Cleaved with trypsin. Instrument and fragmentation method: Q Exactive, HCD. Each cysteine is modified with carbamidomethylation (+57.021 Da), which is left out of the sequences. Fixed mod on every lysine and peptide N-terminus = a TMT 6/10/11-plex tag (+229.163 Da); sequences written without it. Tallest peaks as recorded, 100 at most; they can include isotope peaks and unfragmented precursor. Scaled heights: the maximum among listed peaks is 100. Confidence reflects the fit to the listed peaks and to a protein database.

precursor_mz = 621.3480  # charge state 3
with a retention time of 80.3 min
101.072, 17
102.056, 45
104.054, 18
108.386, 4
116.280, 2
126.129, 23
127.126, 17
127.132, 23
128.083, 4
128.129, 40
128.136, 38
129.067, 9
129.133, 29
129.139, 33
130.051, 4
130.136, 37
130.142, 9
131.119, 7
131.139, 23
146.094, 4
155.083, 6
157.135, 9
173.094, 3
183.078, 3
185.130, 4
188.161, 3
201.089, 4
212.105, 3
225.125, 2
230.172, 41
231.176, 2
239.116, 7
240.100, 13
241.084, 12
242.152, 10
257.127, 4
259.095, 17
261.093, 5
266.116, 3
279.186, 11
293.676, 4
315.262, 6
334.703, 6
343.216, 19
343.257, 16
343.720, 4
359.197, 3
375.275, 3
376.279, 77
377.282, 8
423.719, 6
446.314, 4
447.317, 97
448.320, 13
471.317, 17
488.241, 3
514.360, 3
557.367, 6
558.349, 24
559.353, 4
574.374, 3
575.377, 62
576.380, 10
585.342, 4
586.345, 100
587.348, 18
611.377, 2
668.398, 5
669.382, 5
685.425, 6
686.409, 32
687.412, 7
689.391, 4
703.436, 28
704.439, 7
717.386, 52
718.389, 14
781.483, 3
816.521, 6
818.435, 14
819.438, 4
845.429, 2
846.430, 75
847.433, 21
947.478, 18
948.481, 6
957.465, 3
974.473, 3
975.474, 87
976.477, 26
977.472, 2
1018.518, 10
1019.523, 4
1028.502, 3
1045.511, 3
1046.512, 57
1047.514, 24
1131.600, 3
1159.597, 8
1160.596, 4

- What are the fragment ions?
    376.28 y1
  447.32 y2
  575.38 y3
  703.44 y4
  816.52 y5
  343.26 b1
  471.32 b2
  586.35 b3
  717.39 b4
  846.43 b5
  975.47 b6
  1046.51 b7
  1159.60 b8
  557.37 y3-H2O
  685.43 y4-H2O
  686.41 y4-NH3
  957.47 b6-H2O
  1028.50 b7-H2O
  315.26 a1
  558.35 a3
  689.39 a4
  818.44 a5
  947.48 a6
  1018.52 a7
  1131.60 a8
  157.14 AL-CO internal
  173.09 EA-CO internal
  183.08 EA-H2O internal
  185.13 AL internal
  201.09 EA internal
  241.08 EE-H2O internal
  242.15 LQ internal
  257.13 QQ internal
  259.10 EE internal
  261.09 ME internal
  101.07 immonium Q
  102.06 immonium E
  104.05 immonium M
  230.17 intact tag
  126.13 reporter
  127.13 reporter
  127.13 reporter
  128.13 reporter
  128.14 reporter
  129.13 reporter
  129.14 reporter
  130.14 reporter
  130.14 reporter
  131.14 reporter
  231.18 intact tag M+1
  377.28 y1 M+1
  448.32 y2 M+1
  559.35 a3 M+1
  576.38 y3 M+1
  587.35 b3 M+1
  687.41 y4-NH3 M+1
  704.44 y4 M+1
  718.39 b4 M+1
  819.44 a5 M+1
  847.43 b5 M+1
  948.48 a6 M+1
  976.48 b6 M+1
  977.47 b6 M+2
  1019.52 a7 M+1
  1047.51 b7 M+1
  1160.60 b8 M+1

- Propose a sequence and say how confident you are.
  LQDMEEALQQAK
Confidence: 99%

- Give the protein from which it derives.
  Keratin, type II cytoskeletal 1b (Krt77, Q6IFZ6, Mus musculus), residues 431 to 442.

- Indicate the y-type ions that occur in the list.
  y1, y2, y3, y4 and y5.